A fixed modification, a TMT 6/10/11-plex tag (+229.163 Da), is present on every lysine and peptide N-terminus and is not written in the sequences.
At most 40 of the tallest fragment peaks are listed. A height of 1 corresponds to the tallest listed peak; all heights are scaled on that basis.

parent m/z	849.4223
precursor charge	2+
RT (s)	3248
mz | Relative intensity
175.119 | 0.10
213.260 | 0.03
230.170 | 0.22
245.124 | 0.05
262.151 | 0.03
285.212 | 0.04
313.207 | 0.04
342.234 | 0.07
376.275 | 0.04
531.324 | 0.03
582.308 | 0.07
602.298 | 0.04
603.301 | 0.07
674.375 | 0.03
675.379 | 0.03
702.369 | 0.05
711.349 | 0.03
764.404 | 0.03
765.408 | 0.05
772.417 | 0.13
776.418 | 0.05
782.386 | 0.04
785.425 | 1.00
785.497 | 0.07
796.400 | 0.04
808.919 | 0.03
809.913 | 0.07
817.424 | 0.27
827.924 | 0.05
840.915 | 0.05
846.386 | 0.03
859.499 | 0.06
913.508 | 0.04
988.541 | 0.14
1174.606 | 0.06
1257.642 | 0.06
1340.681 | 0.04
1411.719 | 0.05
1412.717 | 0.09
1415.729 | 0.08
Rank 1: M[Oxidation]M[Oxidation]ADEALGSGLVSR, firm, 99%
Precursor mass error: -1.6 ppm | Cleavages seen: 7 of 13 | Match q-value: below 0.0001 | Organism: Equus caballus
Assigned peaks: [(175.119, "y1"), (230.170, "whole tag"), (245.124, "y2-NH3"), (262.151, "y2"), (531.324, "y5"), (675.379, "y7"), (817.424, "precursor-CH4SO²⁺"), (840.915, "precursor-NH3²⁺"), (846.386, "b6-CH4SO"), (859.499, "y9"), (988.541, "y10"), (1174.606, "y12"), (1257.642, "y13-CH4SO")]

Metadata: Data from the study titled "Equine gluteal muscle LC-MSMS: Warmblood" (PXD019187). In terms of species, the sample is from Equus caballus. Recorded for this sample: strain: Warmblood; material: gluteus medius muscle; mixed groups: myofibrillar myopathy and control horses in one TMT10 set; extract: RIPA buffer protein extract, tryptic peptides. Peptides were generated by digestion with trypsin. Data were collected on Q Exactive HF.